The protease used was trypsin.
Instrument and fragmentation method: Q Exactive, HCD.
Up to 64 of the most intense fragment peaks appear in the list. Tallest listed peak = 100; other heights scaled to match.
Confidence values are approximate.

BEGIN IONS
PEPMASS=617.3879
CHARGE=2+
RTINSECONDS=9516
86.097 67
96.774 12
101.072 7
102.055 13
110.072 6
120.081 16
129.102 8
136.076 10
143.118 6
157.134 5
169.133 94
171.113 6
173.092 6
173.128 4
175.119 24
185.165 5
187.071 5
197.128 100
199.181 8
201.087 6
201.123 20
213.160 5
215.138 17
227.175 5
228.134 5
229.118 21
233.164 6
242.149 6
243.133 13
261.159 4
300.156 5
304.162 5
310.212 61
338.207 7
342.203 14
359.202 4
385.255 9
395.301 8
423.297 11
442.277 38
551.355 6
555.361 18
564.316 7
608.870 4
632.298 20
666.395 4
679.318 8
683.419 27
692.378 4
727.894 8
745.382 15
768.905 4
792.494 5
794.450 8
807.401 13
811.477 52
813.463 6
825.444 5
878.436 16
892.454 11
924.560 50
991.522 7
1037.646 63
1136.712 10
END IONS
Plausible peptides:
1) PVLLQQIGPLR - high
Modifications: none
Chemical formula: C57H100N16O14
Monoisotopic mass: 1232.7605 Da
Mass error: +0.6 ppm
Intensity explained: 68%
Precursor neutral mass: 1232.761 Da
Order not fixed by the main ion series: P9-L10
Annotated peaks: y1 +R = 175.12, y3 +PL = 385.26, y4 +G = 442.28, y5 +I = 555.36, y6 +Q = 683.42, y7 +Q = 811.48, y8 +L = 924.56, y9 +L = 1037.65, y10 +V = 1136.71, b2 +PV = 197.13, b3 +L = 310.21, b4 +L = 423.30, b5 +Q = 551.36, b7 +QI = 792.49, y6-NH3 = 666.40, y7-NH3 = 794.45, a2 = 169.13, a4 = 395.30, precursor-NH3++ = 608.87, int. IG-CO = 143.12, int. IG = 171.11, int. VL-CO = 185.17, int. LL-CO = 199.18, int. VL = 213.16, int. LL = 227.18, int. LQ = 242.15, imm L/I = 86.10, imm Q = 101.07